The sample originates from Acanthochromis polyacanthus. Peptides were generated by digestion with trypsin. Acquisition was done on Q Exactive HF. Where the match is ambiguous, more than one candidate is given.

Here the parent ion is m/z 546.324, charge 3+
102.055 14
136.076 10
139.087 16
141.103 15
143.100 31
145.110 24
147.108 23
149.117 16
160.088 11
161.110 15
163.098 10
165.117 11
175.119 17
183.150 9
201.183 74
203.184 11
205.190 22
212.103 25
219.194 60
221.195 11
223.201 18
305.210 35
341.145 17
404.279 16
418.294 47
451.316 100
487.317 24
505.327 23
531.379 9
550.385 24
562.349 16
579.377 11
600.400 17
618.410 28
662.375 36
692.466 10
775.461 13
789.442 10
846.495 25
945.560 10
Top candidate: [iTRAQ8plex]-ISLPNEEVK[iTRAQ8plex]
ID confidence: 90%
Formula: C59[13C]14H125N17[15N]2O22; Matched intensity: 36%; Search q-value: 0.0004
Peak labels:
102.055 14 imm. E
136.076 10 ?
139.087 16 ?
141.103 15 ?
143.100 31 ?
145.110 24 ?
147.108 23 ?
149.117 16 ?
160.088 11 ?
161.110 15 ?
163.098 10 ?
165.117 11 ?
175.119 17 ?
183.150 9 ?
201.183 74 ?
203.184 11 ?
205.190 22 ?
212.103 25 ?
219.194 60 ?
221.195 11 ?
223.201 18 ?
305.210 35 tag ion
341.145 17 internal PNE
404.279 16 ?
418.294 47 b1+
451.316 100 y1+
487.317 24 b2-H2O+
505.327 23 b2+
531.379 9 ?
550.385 24 y2+
562.349 16 ?
579.377 11 ?
600.400 17 b3-H2O+
618.410 28 b3+
662.375 36 ?
692.466 10 ?
775.461 13 ?
789.442 10 ?
846.495 25 ?
945.560 10 ?